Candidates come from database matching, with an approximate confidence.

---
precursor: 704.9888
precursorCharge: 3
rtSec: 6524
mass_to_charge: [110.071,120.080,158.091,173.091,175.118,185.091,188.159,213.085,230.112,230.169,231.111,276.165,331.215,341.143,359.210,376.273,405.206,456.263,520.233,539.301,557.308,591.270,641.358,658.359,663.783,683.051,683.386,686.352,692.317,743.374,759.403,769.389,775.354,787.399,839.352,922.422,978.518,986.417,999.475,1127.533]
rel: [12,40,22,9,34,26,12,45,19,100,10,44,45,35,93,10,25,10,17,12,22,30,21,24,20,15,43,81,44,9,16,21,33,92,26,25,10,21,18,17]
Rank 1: (tmt)-EPTETPDQFM(ox)TADETR [very high, 99%]
PTMs: a TMT 6/10/11-plex tag on the N-terminus and oxidation on M10
Formula: C85[13C]4H138N21[15N]O35S
Error: -3.5 ppm
Intensity explained: 87%
Backbone bonds with an ion: 14 of 15
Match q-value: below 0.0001
Source protein: CD44 antigen (Cd44, P26051)
Position in protein: 477-492
Taxon: Rattus norvegicus
Labelled peaks: 175.118 y1, 276.165 y2, 405.206 y3, 520.233 y4, 591.270 y5, 692.317 y6, 839.352 y7, 986.417 y8, 663.783 y11 2+, 359.210 b1, 456.263 b2, 557.308 b3, 686.352 b4, 787.399 b5, 999.475 b7, 1127.533 b8, 158.091 y1-NH3, 775.354 y7-CH4SO, 922.422 y8-CH4SO, 539.301 b3-H2O, 769.389 b5-H2O, 331.215 a1, 658.359 a4, 759.403 a5, 173.091 int. TA, 185.091 int. PD-CO, 213.085 int. PD, 341.143 int. PDQ, 120.080 immonium F, 230.169 cleaved tag

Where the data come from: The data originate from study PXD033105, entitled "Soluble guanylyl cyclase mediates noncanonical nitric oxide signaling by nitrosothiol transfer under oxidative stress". Species in the dataset: Mus musculus and Rattus norvegicus. enzyme=trypsin. MS used: Q Exactive HF.